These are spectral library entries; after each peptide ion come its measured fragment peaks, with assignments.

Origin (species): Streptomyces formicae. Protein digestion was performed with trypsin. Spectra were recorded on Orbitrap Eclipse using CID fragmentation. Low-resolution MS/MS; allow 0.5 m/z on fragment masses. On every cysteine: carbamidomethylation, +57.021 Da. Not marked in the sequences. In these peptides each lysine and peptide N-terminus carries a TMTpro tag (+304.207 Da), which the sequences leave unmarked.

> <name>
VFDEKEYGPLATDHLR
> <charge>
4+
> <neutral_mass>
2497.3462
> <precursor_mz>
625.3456
Peak,mass,Abundance,assignment
1,378.16,16,
2,388.26,10,
3,404.24,14,b1
4,425.23,10,y3
5,451.27,16,
6,452.77,11,
7,461.69,45,y8^2+
8,462.17,25,
9,490.21,29,y9^2+
10,490.72,16,
11,496.73,20,
12,497.24,11,
13,498.26,10,
14,505.20,10,
15,506.29,11,
16,526.31,20,
17,538.29,19,
18,540.26,9,y4
19,546.24,12,
20,551.39,26,b2
21,560.15,86,
22,560.91,64,
23,569.24,11,
24,571.78,17,y10^2+
25,572.32,12,
26,585.02,17,
27,590.15,10,
28,595.28,11,
29,595.82,10,
30,599.09,10,
31,613.32,49,
32,613.77,18,
33,614.30,43,
34,614.82,22,
35,616.26,10,
36,616.75,10,
37,641.13,18,
38,641.46,15,y5
39,642.36,15,
40,666.40,17,b3
41,669.85,14,
42,678.88,100,b6^2+
43,679.37,58,
44,679.91,16,
45,712.40,38,y6
46,713.38,16,y6 iso1
47,738.44,12,
48,754.43,22,
49,755.39,40,
50,756.27,13,
51,756.58,12,
52,760.39,56,b7^2+
53,760.91,52,
54,761.47,11,
55,779.88,12,
56,780.36,10,
57,788.89,85,b8^2+
58,789.39,70,
59,789.91,26,
60,864.46,21,
61,922.49,31,y8
62,923.45,17,y8 iso1
63,979.54,30,y9
64,980.54,17,y9 iso1
ID confidence: 0.99

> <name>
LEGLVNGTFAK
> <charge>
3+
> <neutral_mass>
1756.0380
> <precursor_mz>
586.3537
Peak,mass,Abundance,assignment
1,335.21,3,
2,335.68,2,
3,386.22,2,
4,405.15,3,
5,405.73,6,
6,408.64,5,
7,409.37,4,
8,418.29,2,b1
9,422.22,2,
10,451.28,40,y1
11,452.24,13,y1 iso1
12,462.26,5,
13,462.67,8,
14,463.23,2,
15,471.09,3,
16,471.59,6,
17,494.23,6,
18,495.03,3,
19,512.11,3,
20,522.38,69,y2
21,522.85,2,
22,523.33,30,
23,526.16,3,
24,530.89,5,
25,535.80,11,b8-H2O^2+
26,536.29,17,
27,544.80,19,b8^2+
28,545.38,21,
29,565.84,2,
30,566.18,4,
31,572.04,6,
32,574.60,61,
33,575.10,34,
34,577.86,2,
35,580.49,9,p-H2O^3+
36,581.03,4,
37,595.90,3,
38,600.69,3,
39,601.12,3,
40,609.31,40,b9-H2O^2+
41,609.95,100,
42,618.27,9,b9^2+
43,618.87,16,
44,636.80,2,
45,644.83,3,
46,645.32,15,b10-H2O^2+ or b10-NH3^2+
47,645.77,5,
48,653.82,20,
49,654.28,38,b10^2+
50,654.81,15,
51,669.41,17,y3
52,670.37,8,
53,678.21,2,
54,703.32,2,
55,717.37,6,b4
56,769.40,4,
57,770.43,2,
58,816.52,14,b5
59,817.44,4,b5 iso1
60,896.38,2,
61,897.45,3,
62,930.57,3,b6
63,931.60,3,
64,1071.59,3,
ID confidence: 0.99

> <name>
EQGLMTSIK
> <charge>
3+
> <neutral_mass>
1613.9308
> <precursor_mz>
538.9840
Peak,mass,Abundance,assignment
1,282.69,1,
2,326.16,1,
3,366.64,1,
4,376.75,5,y4^2+
5,379.75,2,
6,380.25,2,
7,386.22,2,
8,420.27,5,
9,429.16,5,
10,429.80,3,
11,432.16,6,
12,432.65,3,
13,433.28,4,
14,442.26,4,y5^2+
15,450.29,5,
16,451.30,100,y1
17,452.32,11,y1 iso1
18,460.68,2,
19,464.74,4,
20,465.25,3,
21,465.84,1,
22,468.70,1,
23,473.73,4,
24,474.25,1,
25,474.67,2,
26,482.81,22,b6^2+
27,489.28,1,
28,508.26,18,
29,508.75,6,
30,517.27,49,b7-H2O^2+
31,517.82,14,
32,521.16,5,
33,526.23,11,b7^2+
34,527.05,30,
35,527.84,2,
36,529.73,5,
37,530.30,7,
38,533.04,14,p-H2O^3+
39,557.27,3,
40,564.45,32,y2
41,565.39,5,y2 iso1
42,573.33,6,
43,573.80,91,b8-H2O^2+
44,574.29,36,
45,574.97,3,
46,582.79,27,b8^2+
47,583.34,13,
48,619.38,2,
49,651.44,8,y3
50,652.34,2,y3 iso1
51,657.29,3,
52,658.28,2,
53,728.41,2,
54,732.45,6,b4
55,733.48,1,b4 iso1
56,752.46,3,y4
57,757.37,2,
58,758.37,1,
59,858.57,1,
60,863.51,3,b5
61,864.36,1,b5 iso1
62,1033.56,6,b7-H2O
63,1034.41,2,b7-H2O iso1
64,1051.46,2,
ID confidence: 0.99